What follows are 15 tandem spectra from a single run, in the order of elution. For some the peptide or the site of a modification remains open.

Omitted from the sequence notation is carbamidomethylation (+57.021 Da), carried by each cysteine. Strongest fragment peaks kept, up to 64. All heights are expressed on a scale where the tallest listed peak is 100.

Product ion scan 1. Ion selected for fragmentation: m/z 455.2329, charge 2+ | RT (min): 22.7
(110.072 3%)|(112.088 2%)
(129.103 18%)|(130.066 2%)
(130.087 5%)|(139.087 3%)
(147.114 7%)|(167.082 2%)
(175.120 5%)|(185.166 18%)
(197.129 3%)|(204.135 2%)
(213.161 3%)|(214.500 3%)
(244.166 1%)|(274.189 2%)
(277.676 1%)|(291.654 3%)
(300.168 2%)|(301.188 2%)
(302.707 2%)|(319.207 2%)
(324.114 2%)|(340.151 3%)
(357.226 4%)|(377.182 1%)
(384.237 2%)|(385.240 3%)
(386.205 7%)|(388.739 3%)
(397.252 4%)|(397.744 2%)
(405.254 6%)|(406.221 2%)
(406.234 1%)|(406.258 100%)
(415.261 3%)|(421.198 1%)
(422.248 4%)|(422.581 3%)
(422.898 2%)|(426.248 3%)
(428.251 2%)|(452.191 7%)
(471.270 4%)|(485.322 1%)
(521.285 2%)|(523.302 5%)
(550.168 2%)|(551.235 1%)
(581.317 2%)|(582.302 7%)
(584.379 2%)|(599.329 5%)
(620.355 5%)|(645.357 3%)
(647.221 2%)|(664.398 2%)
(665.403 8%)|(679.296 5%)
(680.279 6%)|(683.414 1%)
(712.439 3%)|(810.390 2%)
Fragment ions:
ion	m/z
y(1)	175.120
y(2)	274.189
y(6)	810.390
b(2)	213.161
y(4)-H3PO4	471.270
y(4)-H2O	551.235
y(5)-H3PO4	599.329
y(5)-H2O	679.296
y(5)-NH3	680.279
y(5)-H3PO4²⁺	300.168
y(5)-H2O²⁺	340.151
a(2)	185.166
R-NH3 immonium	112.088
Matches:
1) VIQQS[Phospho]VR 85%
2) something unlisted 15%

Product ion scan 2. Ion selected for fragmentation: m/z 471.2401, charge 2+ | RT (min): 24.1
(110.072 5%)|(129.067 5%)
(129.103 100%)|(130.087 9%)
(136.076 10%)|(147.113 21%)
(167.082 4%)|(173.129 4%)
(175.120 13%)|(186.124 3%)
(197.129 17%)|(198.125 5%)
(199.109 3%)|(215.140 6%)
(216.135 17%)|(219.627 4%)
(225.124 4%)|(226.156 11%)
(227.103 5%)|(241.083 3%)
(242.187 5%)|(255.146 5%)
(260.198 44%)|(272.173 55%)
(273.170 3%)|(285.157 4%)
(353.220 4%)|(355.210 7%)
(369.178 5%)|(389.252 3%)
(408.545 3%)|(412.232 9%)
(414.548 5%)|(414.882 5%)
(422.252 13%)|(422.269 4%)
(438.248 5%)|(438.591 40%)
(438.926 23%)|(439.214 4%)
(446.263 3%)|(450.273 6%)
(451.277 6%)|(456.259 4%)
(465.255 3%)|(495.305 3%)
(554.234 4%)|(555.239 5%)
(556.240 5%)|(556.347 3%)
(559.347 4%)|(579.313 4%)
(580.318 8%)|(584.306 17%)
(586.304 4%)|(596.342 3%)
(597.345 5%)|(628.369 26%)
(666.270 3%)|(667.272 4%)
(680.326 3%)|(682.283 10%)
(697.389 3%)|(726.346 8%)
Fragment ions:
ion	m/z
y(1)	147.113
y(2)	260.198
y(4)	446.263
y(5)	559.347
y(6)	726.346
b(2)	216.135
b(6)	682.283
y(1)-H2O	129.103
y(1)-NH3	130.087
y(2)-H2O	242.187
y(6)-H3PO4	628.369
b(2)-H2O	198.125
b(2)-NH3	199.109
b(3)-H3PO4	285.157
b(6)-H3PO4	584.306
b(7)-H3PO4	697.389
p-H3PO4²⁺	422.252
Matches:
1) SKS[Phospho]LADIK 90%

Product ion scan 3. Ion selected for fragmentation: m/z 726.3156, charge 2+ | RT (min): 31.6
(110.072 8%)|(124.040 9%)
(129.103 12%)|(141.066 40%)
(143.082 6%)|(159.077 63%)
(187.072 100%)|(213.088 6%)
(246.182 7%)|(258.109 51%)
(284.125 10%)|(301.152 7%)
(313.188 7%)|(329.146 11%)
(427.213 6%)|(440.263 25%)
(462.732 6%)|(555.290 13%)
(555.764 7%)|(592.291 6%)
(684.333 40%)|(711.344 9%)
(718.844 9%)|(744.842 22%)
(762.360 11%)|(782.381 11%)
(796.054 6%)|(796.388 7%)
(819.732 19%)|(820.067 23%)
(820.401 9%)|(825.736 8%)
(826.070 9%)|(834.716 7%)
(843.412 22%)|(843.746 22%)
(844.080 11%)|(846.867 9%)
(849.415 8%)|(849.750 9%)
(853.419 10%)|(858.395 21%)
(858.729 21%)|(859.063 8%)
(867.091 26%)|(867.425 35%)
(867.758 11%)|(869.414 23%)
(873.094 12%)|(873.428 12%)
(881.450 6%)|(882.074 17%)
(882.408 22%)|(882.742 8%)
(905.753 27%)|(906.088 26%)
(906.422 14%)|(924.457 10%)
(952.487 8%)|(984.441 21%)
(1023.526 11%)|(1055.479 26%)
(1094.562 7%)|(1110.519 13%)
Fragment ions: none
Matches: unassigned

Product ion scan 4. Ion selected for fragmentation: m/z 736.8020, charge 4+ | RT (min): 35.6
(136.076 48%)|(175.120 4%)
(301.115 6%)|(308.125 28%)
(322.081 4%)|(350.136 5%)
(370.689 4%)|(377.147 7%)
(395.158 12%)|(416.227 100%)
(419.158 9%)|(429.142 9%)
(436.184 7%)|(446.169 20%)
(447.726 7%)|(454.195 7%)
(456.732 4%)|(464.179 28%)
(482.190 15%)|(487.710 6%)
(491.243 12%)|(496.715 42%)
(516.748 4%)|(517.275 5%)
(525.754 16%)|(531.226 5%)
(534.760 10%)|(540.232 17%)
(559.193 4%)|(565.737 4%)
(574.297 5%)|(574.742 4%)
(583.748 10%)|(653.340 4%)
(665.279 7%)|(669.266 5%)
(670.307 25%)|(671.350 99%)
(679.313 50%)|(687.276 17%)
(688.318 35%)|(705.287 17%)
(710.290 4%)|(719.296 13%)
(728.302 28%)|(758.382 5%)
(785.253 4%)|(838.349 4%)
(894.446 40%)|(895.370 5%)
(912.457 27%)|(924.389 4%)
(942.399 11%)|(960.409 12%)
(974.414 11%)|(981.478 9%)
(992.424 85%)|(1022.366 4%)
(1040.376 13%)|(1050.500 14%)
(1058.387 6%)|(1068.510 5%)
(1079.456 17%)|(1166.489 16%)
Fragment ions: none
Matches: none found

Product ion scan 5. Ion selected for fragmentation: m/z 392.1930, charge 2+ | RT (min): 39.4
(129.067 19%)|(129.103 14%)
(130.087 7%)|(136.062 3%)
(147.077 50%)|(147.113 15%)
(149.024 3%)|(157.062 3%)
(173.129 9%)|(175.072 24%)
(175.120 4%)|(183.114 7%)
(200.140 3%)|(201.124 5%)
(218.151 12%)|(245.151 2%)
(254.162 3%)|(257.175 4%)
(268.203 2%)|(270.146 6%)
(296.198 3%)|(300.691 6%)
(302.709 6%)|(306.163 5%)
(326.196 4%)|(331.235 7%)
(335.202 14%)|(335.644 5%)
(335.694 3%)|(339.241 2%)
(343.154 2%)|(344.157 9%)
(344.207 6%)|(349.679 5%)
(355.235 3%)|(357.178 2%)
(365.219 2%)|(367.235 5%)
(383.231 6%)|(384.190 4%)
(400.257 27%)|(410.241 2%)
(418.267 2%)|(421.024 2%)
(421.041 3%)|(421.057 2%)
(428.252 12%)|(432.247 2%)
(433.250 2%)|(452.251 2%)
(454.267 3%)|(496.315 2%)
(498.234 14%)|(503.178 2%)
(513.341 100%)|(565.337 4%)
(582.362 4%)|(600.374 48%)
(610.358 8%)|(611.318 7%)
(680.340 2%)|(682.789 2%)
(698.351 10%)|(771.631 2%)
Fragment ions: none
Matches: no reliable match

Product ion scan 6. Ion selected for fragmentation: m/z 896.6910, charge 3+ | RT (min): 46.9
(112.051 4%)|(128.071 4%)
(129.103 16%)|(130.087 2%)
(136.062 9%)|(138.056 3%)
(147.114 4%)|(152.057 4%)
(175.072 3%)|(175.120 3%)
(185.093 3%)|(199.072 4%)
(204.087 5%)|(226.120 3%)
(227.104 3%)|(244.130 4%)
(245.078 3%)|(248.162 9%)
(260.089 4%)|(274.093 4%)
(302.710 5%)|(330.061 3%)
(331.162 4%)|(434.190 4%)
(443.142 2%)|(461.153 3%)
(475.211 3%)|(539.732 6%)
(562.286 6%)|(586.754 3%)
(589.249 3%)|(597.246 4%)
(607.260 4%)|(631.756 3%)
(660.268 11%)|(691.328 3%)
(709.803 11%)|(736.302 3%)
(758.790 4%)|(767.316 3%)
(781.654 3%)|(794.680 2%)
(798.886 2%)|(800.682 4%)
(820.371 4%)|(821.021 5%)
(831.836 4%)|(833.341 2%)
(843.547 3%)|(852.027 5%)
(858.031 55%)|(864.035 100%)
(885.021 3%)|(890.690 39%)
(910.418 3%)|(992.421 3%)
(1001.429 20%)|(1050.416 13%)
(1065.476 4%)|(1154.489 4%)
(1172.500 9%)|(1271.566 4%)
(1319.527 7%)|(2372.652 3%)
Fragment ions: none
Matches: no confident match

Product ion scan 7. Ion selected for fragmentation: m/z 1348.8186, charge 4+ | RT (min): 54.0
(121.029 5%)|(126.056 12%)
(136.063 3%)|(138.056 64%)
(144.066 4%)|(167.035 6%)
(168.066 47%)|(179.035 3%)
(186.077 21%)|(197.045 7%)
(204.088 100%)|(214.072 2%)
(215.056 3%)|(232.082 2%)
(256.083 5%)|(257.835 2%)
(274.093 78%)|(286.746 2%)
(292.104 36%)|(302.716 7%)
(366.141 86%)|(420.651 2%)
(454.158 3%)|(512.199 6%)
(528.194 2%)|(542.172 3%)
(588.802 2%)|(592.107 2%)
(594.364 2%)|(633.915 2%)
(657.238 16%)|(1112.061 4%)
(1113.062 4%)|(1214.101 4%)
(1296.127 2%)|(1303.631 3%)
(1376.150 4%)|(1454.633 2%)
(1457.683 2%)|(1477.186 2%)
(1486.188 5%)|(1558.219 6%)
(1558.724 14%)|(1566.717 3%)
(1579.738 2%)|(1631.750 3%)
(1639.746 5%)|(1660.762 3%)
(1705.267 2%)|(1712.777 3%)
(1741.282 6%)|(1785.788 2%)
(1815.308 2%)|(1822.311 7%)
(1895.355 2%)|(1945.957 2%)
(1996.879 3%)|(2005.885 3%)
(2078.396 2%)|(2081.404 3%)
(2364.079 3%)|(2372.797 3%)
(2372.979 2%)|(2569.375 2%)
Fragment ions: none
Matches: no peptide assigned

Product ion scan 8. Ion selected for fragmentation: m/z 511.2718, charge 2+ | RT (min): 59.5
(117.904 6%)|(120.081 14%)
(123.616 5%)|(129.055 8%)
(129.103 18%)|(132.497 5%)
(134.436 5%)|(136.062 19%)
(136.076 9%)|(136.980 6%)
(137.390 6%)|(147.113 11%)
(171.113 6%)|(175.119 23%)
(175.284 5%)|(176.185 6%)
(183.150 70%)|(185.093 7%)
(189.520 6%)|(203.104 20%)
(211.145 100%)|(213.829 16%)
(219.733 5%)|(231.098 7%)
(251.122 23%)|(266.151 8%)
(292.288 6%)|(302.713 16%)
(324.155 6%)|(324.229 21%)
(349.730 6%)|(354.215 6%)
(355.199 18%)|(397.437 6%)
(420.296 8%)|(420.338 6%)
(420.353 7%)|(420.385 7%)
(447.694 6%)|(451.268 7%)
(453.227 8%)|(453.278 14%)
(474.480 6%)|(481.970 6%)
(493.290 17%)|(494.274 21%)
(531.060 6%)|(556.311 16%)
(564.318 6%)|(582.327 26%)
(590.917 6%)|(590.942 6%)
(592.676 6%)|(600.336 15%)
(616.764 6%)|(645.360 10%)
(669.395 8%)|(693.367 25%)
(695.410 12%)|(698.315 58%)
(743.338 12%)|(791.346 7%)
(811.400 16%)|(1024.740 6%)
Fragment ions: none
Matches: unidentified

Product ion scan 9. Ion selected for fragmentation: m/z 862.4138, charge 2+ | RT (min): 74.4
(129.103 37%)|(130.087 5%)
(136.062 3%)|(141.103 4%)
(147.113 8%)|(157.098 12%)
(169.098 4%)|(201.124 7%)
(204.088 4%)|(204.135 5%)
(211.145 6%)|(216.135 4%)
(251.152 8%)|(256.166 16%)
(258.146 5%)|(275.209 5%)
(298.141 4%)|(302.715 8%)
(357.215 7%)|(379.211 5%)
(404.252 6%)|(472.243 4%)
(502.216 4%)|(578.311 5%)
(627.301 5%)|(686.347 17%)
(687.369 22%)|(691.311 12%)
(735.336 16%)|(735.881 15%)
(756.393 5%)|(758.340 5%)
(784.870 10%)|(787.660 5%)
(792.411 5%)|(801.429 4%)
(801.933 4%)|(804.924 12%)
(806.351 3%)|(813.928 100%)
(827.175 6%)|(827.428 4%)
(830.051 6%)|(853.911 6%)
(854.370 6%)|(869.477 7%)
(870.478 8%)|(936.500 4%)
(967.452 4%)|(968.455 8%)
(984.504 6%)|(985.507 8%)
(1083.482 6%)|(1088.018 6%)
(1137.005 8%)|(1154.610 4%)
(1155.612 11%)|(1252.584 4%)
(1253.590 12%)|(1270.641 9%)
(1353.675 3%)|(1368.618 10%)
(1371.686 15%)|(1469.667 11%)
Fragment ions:
ion	m/z
y(1)	147.113
y(2)	204.135
b(2)	201.124
b(3)	258.146
b(4)	357.215
y(1)-H2O	129.103
y(1)-NH3	130.087
Matches:
1) LSGVQYQQHS[Phospho]QALGK 55%
2) something unlisted 45%

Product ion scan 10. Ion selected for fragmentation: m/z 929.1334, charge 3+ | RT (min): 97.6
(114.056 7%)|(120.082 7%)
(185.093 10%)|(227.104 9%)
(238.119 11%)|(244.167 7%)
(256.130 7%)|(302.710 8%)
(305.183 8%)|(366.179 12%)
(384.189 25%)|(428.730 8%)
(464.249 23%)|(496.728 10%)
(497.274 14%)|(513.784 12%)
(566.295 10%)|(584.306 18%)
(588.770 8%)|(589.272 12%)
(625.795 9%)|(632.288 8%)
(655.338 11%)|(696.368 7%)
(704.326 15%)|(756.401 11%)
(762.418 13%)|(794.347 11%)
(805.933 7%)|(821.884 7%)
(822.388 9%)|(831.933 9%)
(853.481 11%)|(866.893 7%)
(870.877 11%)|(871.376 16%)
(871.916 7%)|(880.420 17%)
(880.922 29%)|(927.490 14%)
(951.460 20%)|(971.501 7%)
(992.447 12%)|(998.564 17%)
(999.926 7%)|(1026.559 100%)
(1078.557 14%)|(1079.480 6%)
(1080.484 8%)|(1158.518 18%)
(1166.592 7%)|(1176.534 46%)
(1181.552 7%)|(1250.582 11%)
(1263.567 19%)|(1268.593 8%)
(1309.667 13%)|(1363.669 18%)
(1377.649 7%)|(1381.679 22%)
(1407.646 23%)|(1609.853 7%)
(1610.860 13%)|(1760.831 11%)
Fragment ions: none
Matches: none found

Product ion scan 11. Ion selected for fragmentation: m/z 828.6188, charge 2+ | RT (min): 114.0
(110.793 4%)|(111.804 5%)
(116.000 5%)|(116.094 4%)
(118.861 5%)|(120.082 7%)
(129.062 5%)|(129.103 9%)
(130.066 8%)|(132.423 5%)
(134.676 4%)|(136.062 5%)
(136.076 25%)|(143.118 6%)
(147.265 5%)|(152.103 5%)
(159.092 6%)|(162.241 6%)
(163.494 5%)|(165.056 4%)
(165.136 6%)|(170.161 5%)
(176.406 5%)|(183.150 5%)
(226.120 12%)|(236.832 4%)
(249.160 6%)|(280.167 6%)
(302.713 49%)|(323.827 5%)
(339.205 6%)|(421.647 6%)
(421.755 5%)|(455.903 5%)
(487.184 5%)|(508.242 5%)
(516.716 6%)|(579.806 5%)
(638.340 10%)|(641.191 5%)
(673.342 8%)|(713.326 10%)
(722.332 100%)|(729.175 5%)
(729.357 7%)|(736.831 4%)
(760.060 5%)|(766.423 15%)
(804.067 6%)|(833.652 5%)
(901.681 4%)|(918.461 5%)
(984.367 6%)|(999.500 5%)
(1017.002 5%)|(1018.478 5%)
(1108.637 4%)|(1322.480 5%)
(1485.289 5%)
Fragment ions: none
Matches: unidentified

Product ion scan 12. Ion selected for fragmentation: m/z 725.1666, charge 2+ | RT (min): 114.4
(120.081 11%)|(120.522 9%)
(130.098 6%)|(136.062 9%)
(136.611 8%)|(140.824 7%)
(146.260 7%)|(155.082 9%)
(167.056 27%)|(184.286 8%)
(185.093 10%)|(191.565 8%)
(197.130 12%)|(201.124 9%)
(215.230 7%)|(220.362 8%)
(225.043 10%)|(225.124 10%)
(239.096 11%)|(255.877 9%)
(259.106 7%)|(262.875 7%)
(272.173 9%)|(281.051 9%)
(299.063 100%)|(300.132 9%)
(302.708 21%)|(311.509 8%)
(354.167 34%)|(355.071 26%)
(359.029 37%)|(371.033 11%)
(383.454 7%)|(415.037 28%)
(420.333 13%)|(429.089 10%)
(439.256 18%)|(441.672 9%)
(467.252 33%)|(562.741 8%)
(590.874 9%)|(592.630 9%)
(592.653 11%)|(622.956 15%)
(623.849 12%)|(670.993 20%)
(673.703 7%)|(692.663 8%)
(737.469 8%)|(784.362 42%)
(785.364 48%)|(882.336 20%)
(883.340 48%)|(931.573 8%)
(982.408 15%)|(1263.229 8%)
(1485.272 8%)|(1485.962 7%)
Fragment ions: none
Matches: unassigned

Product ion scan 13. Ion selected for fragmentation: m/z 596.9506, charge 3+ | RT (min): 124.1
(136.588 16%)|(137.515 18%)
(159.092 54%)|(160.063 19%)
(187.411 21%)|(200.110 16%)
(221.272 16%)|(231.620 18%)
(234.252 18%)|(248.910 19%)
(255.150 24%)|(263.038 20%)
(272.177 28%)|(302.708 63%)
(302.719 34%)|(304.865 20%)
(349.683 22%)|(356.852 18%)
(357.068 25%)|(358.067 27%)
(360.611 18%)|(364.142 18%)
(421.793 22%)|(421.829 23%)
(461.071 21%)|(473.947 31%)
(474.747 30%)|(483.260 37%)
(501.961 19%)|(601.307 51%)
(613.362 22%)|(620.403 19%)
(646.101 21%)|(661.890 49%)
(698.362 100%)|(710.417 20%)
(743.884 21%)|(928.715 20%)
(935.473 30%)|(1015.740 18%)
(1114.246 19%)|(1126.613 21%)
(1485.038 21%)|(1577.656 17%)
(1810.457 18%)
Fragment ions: none
Matches: none found

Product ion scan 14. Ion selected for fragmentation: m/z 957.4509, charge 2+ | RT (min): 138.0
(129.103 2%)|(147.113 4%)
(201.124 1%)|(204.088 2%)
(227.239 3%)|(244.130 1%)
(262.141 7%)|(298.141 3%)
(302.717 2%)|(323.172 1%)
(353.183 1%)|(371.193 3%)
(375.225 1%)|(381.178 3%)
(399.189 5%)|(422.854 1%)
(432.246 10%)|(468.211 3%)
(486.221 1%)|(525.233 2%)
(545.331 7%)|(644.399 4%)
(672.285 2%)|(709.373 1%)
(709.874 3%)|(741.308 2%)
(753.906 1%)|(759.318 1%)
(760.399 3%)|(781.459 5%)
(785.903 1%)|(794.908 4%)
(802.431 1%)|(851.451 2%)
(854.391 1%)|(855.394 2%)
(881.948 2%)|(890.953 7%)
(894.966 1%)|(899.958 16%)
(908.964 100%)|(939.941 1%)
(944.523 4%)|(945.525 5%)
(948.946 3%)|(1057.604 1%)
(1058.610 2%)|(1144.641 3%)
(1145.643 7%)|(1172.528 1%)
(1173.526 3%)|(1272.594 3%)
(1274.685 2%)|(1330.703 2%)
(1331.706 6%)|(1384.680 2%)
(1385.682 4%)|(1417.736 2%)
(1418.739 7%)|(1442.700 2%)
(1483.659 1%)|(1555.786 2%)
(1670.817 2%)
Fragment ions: none
Matches: no confident match

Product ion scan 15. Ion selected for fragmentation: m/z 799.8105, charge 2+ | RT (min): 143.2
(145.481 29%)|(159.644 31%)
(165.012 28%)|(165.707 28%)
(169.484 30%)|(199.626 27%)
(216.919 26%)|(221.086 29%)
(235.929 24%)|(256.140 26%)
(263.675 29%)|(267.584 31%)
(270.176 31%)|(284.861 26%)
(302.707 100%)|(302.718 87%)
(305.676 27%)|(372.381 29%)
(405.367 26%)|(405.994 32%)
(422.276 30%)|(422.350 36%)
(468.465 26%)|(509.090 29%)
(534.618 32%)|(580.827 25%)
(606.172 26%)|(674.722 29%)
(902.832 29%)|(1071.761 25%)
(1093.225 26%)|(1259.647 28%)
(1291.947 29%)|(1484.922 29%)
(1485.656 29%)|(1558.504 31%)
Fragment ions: none
Matches: unknown

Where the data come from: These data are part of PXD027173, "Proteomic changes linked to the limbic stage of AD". The sample is from Homo sapiens. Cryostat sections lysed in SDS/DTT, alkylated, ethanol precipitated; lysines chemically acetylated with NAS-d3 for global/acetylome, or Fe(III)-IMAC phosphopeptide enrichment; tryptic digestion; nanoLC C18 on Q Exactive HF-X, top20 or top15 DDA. The sample: material: brain tissue, perirhinal cortex; clinical group: Alzheimer's disease (Braak stage III-IV); extract: Fe(III)-IMAC phosphopeptide enrichment. Proteins were proteolysed with trypsin. Precursors were fragmented using HCD.